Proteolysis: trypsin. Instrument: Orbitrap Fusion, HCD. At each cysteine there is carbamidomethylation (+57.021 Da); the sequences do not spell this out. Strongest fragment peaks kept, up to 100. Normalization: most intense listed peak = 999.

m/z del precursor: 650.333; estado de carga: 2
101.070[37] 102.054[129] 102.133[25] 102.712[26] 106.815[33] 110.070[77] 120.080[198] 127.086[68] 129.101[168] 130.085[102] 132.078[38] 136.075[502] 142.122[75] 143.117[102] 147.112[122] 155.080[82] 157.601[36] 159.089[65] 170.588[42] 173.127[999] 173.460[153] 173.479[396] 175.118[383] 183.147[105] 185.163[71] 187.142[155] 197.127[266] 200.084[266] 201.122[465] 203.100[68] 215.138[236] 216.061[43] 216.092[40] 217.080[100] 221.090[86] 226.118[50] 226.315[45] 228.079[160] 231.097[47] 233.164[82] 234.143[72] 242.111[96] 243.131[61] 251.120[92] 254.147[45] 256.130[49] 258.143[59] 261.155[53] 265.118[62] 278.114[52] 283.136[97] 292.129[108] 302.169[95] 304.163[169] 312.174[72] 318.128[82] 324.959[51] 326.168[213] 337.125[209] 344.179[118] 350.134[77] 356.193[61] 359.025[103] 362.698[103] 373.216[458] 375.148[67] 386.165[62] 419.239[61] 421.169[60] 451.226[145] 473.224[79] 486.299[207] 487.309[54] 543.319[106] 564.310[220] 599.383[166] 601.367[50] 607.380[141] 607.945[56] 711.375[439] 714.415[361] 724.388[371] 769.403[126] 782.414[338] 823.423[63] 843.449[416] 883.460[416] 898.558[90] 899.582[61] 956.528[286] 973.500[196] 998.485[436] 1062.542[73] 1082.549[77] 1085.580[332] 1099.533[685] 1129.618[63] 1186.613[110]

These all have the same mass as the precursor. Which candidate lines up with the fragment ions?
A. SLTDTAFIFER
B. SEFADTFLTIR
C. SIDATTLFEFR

A: SLTDTAFIFER.

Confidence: confident, 99%
What each peak is: y1 (175.118), y3 (451.226), y4 (564.310), y5 (711.375), y5++ (356.193), y6 (782.414), y7 (883.460), y8 (998.485), y9 (1099.533), b2 (201.122), b3 (302.169), a2 (173.127), int. TDT (318.128), immonium E (102.054), immonium F (120.080)
Probably co-isolated: LTELEDLLPTR (2+), giving b2 (215.138), b3 (344.179), y3 (373.216), y4 (486.299), y5 (599.383), y7 (843.449), y8 (956.528), y9 (1085.580)